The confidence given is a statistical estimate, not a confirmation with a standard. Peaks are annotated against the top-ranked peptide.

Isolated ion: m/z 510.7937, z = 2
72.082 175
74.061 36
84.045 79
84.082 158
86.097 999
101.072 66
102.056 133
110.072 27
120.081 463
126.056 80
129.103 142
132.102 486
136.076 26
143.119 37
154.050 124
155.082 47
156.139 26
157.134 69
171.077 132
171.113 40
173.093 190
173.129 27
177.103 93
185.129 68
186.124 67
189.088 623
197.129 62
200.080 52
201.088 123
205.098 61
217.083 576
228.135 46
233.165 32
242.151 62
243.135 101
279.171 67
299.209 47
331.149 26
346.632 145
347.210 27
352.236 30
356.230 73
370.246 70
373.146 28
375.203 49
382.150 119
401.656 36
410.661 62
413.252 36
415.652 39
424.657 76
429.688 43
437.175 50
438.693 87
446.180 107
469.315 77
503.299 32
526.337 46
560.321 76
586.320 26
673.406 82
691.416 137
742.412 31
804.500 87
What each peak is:
- 86.10: imm. L/I
- 189.09: a(2)+
- 217.08: b(2)+
- 132.10: y(1)+
- 120.08: imm. F
- 72.08: imm. V
- 84.08: imm. K-NH3
- 691.42: y(7)+
- 102.06: imm. E
- 243.14: internal EI
- 177.10: internal GF-CO
- 804.50: y(8)+
- 84.05: imm. E-H2O
- 356.23: internal GKAV
- 370.25: internal IGKA
- 186.12: internal GK
- 279.17: y(2)+
- 205.10: internal GF
- 375.20: internal AVGF
- 299.21: internal IGK
- 228.14: internal AVG
- 171.11: internal IG
- 143.12: internal IG-CO
- 742.41: b(8)+
- 586.32: b(6)+
Proposed sequence: SEIGKAVGFL
Est. probability: 99%
Modifications: none
Elemental formula: C47H77N11O14
Calculated monoisotopic mass: 1019.5651 Da
Mass error: +7.5 ppm
Matched intensity: 64%
Cleavages seen: 5 of 9
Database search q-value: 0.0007
Precursor neutral mass: 1019.573 Da

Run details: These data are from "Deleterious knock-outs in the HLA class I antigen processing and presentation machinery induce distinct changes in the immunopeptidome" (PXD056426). Organism of origin: Homo sapiens. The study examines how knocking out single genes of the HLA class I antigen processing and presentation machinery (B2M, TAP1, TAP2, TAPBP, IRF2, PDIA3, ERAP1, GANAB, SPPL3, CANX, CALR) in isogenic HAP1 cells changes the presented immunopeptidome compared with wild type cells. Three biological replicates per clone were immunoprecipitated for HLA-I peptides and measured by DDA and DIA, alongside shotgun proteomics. Conditions of this sample: strain: HAP1; material: cultured cells; extract: HLA class I immunopeptides (W6/32 immunoprecipitation). Keep in mind that nobody digested this sample with a protease before measuring it. Instrument: Q Exactive HF; fragmentation: HCD.